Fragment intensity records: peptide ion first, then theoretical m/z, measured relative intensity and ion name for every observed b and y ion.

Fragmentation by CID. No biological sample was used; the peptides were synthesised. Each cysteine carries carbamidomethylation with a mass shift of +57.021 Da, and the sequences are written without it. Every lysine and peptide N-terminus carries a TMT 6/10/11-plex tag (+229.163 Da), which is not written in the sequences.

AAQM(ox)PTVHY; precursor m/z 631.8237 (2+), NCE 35
301.207: 11 b(1)
319.140: 35 y(2)
372.244: 2 b(2)
382.176: 1 y(6)²⁺
418.208: 4 y(3)
500.303: 6 b(3)
519.256: 3 y(4)
541.287: 100 b(8)²⁺
616.309: 8 y(5)
647.338: 12 b(4)
763.344: 2 y(6)
845.439: 8 b(6)
944.507: 54 b(7)
962.440: 1 y(8)

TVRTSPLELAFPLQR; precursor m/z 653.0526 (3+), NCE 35
257.161: 3 y(4)²⁺
293.697: 5 b(3)²⁺
303.178: 5 y(2)
330.695: 6 y(5)²⁺
331.218: 2 b(1)
344.221: 1 b(4)²⁺
387.737: 7 b(5)²⁺
416.262: 4 y(3)
430.286: 2 b(2)
436.264: 2 b(6)²⁺
492.806: 12 b(7)²⁺
513.314: 49 y(4)
543.819: 15 y(9)²⁺
557.327: 100 b(8)²⁺
586.387: 2 b(3)
592.345: 4 y(10)²⁺
613.869: 73 b(9)²⁺
635.861: 22 y(11)²⁺
660.383: 27 y(5)
722.922: 52 b(11)²⁺
731.420: 36 y(6)
764.436: 1 y(13)²⁺
771.448: 10 b(12)²⁺
774.467: 2 b(5)
813.970: 5 y(14)²⁺
827.990: 19 b(13)²⁺
844.504: 33 y(7)
892.019: 26 b(14)²⁺
973.547: 10 y(8)
984.604: 2 b(7)
1086.631: 3 y(9)
1113.646: 7 b(8)
1183.683: 6 y(10)
1226.731: 1 b(9)
1270.715: 2 y(11)
1297.768: 5 b(10)
1371.763: 1 y(12)
1444.836: 5 b(11)

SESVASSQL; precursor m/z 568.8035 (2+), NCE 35
260.160: 19 y(2)
317.202: 3 b(1)
347.193: 22 y(3)
434.225: 27 y(4)
446.245: 8 b(2)
505.262: 36 y(5)
533.277: 16 b(3)
604.330: 5 y(6)
632.345: 61 b(4)
691.362: 3 y(7)
703.382: 83 b(5)
790.414: 100 b(6)
877.446: 48 b(7)
1005.505: 5 b(8)

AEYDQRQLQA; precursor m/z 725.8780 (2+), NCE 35
301.207: 3 b(1)
430.250: 7 b(2)
496.754: 6 b(6)²⁺
560.783: 5 b(7)²⁺
593.313: 3 b(3)
615.357: 2 y(5)
617.325: 7 b(8)²⁺
681.354: 25 b(9)²⁺
708.340: 100 b(4)
743.416: 69 y(6)
836.399: 3 b(5)
858.443: 2 y(7)
992.500: 2 b(6)
1021.506: 6 y(8)
1150.549: 3 y(9)

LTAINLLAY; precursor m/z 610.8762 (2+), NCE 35
182.081: 5 y(1)
253.118: 8 y(2)
343.254: 3 b(1)
366.202: 3 y(3)
479.286: 22 y(4)
515.339: 8 b(3)
593.329: 100 y(5)
628.423: 19 b(4)
742.466: 8 b(5)
855.550: 8 b(6)
878.498: 5 y(8)
968.634: 8 b(7)
1039.671: 11 b(8)

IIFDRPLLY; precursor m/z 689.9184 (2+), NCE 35
295.165: 6 y(2)
343.254: 46 b(1)
437.771: 38 b(5)²⁺
456.338: 34 b(2)
486.297: 5 b(6)²⁺
505.302: 8 y(4)
542.839: 36 b(7)²⁺
599.381: 71 b(8)²⁺
603.407: 17 b(3)
661.403: 75 y(5)
718.434: 100 b(4)
776.430: 10 y(6)
874.535: 15 b(5)
923.499: 35 y(7)
1036.583: 79 y(8)
1084.672: 4 b(7)
1197.756: 2 b(8)

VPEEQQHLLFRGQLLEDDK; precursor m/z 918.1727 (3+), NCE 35
329.239: 11 b(1)
376.276: 18 y(1)
491.303: 10 y(2)
539.280: 2 b(7)²⁺
555.334: 3 b(3)
595.822: 1 b(8)²⁺
606.330: 4 y(3)
651.864: 2 y(9)²⁺
652.364: 3 b(9)²⁺
684.377: 3 b(4)
725.399: 2 y(10)²⁺
725.898: 2 b(10)²⁺
735.372: 3 y(4)
781.941: 3 y(11)²⁺
803.949: 6 b(11)²⁺
812.435: 3 b(5)
832.460: 4 b(12)²⁺
838.483: 5 y(12)²⁺
848.456: 4 y(5)
896.489: 48 b(13)²⁺
907.012: 10 y(13)²⁺
940.494: 3 b(6)
961.540: 4 y(6)
971.041: 1 y(14)²⁺
1009.573: 2 b(15)²⁺
1035.071: 7 y(15)²⁺
1074.094: 6 b(16)²⁺
1077.553: 2 b(7)
1089.599: 1 y(7)
1099.592: 8 y(16)²⁺
1131.608: 24 b(17)²⁺
1146.620: 5 y(8)
1189.121: 35 b(18)²⁺
1190.637: 8 b(8)
1212.640: 100 y(18)²⁺
1302.721: 1 y(9)
1303.721: 1 b(9)

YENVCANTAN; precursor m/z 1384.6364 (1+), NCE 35
393.234: 3 b(1)
522.276: 18 b(2)
636.319: 28 b(3)
735.387: 39 b(4)
895.418: 39 b(5)
966.455: 39 b(6)
1080.498: 54 b(7)
1181.546: 52 b(8)
1252.583: 100 b(9)

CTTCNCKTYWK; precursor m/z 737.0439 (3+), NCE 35
376.276: 11 y(1)
390.201: 7 b(1)
491.249: 3 b(2)
562.355: 16 y(2)
592.296: 9 b(3)
672.381: 10 y(6)²⁺
692.333: 22 b(7)²⁺
725.418: 15 y(3)
729.402: 4 y(7)²⁺
742.857: 4 b(8)²⁺
752.327: 3 b(4)
809.418: 10 y(8)²⁺
824.388: 17 b(9)²⁺
826.466: 14 y(4)
859.942: 9 y(9)²⁺
866.370: 4 b(5)
910.465: 17 y(10)²⁺
917.428: 12 b(10)²⁺
1026.400: 100 b(6)
1484.706: 1 b(8)

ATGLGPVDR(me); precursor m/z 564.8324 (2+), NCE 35
189.135: 30 y(1)
301.207: 13 b(1)
304.162: 1 y(2)
364.208: 2 y(7)²⁺
402.255: 9 b(2)
459.276: 16 b(3)
500.283: 7 y(4)
557.304: 12 y(5)
572.361: 18 b(4)
629.382: 35 b(5)
670.388: 6 y(6)
726.435: 1 b(6)
727.410: 17 y(7)
825.503: 21 b(7)
828.457: 30 y(8)
940.530: 100 b(8)

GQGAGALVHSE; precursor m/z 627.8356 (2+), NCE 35
235.092: 3 y(2)
372.151: 30 y(3)
415.250: 5 b(2)
471.220: 8 y(4)
472.272: 4 b(3)
484.743: 2 y(10)²⁺
510.793: 74 b(9)²⁺
543.309: 22 b(4)
554.309: 52 b(10)²⁺
584.304: 15 y(5)
600.330: 11 b(5)
655.341: 1 y(6)
671.367: 17 b(6)
712.362: 2 y(7)
783.400: 3 y(8)
784.451: 37 b(7)
840.421: 2 y(9)
883.520: 100 b(8)
1020.579: 2 b(9)

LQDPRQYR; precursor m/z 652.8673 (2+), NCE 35
343.254: 2 b(1)
360.201: 2 y(5)²⁺
466.241: 1 y(3)
471.313: 3 b(2)
586.340: 100 b(3)
622.342: 5 y(4)
719.395: 68 y(5)
1130.616: 1 b(7)

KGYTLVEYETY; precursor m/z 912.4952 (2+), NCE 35
283.129: 2 y(2)
511.326: 18 b(5)²⁺
560.860: 26 b(6)²⁺
587.428: 6 b(1)
625.381: 77 b(7)²⁺
644.450: 2 b(2)
706.913: 35 b(8)²⁺
771.434: 82 b(9)²⁺
807.513: 12 b(3)
821.958: 100 b(10)²⁺
1021.645: 17 b(5)
1120.713: 26 b(6)
1249.756: 22 b(7)
1412.819: 6 b(8)
1541.862: 5 b(9)